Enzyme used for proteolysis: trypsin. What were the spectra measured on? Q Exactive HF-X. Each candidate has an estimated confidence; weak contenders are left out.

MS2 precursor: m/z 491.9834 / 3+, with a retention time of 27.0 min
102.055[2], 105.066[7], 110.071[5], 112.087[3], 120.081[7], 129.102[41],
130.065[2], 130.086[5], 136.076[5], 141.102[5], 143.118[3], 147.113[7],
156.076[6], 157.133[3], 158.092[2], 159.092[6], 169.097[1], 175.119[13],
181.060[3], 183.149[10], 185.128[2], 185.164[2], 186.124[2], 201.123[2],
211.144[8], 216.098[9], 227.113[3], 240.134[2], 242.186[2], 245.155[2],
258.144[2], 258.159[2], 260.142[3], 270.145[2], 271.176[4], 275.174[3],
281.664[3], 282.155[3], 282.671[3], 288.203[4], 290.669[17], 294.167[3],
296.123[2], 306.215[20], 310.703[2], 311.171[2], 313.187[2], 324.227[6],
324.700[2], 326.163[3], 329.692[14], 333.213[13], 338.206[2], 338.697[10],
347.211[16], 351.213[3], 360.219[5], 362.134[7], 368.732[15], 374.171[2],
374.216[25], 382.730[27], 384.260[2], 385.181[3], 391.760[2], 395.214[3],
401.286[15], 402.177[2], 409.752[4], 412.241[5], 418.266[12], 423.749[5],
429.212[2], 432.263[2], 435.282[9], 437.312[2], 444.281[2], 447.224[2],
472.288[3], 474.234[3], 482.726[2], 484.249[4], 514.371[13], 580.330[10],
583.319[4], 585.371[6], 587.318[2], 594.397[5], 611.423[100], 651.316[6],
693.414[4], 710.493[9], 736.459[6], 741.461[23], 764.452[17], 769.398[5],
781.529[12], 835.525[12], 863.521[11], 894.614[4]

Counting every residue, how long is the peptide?
12 residues.

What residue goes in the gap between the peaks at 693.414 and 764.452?
With a residue mass of 71.037, alanine (A) matches the gap of 71.038.

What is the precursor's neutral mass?
That works out to 1472.928 Da: (m/z − 1.00728) × 3.

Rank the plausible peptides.
RHTK(+57.02)LAVPIILR [90%]

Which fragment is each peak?
175.119 y1; 288.203 y2; 401.286 y3; 514.371 y4; 611.423 y5; 306.215 y5++; 710.493 y6; 781.529 y7; 894.614 y8; 294.167 b2; 395.214 b3; 580.330 b4; 290.669 b4++; 693.414 b5; 347.211 b5++; 764.452 b6; 382.730 b6++; 863.521 b7; 432.263 b7++; 158.092 y1-NH3; 271.176 y2-NH3; 384.260 y3-NH3; 594.397 y5-NH3; 281.664 b4-H2O++; 282.155 b4-NH3++; 338.206 b5-H2O++; 338.697 b5-NH3++; 374.216 b6-NH3++; 423.749 b7-NH3++; 736.459 a6; 835.525 a7; 157.133 internal LA-CO; 183.149 internal PI-CO; 185.128 internal LA; 211.144 internal PI; 324.227 internal PII; 437.312 internal PIIL; 110.071 imm H; 112.087 imm R-NH3

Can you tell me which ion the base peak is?
The peak at m/z 611.423 is assigned to y5, which represents the last 5 residues (PIILR), charge 1+.